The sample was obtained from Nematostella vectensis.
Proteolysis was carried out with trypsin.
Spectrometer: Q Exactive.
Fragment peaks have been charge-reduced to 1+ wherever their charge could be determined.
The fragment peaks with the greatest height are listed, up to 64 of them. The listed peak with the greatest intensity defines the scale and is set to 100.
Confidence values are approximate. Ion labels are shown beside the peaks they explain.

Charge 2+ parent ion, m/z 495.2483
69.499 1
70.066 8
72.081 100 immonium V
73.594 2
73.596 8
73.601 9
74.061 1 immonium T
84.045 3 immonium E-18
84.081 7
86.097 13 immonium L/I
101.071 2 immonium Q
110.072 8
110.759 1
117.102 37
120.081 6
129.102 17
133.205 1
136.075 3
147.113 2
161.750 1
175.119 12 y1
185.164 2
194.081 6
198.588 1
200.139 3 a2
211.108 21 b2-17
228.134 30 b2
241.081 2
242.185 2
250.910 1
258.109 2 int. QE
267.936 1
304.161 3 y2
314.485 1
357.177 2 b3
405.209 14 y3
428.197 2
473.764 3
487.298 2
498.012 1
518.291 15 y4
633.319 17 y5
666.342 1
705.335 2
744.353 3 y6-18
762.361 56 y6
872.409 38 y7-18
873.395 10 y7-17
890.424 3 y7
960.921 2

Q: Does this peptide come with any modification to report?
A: Modifications to report: none.

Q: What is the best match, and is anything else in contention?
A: VQEDLTER, 99%

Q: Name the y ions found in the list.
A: y1, y2, y3, y4, y5, y6 and y7.

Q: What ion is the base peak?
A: That's immonium V at m/z 72.081, in other words the immonium ion of valine.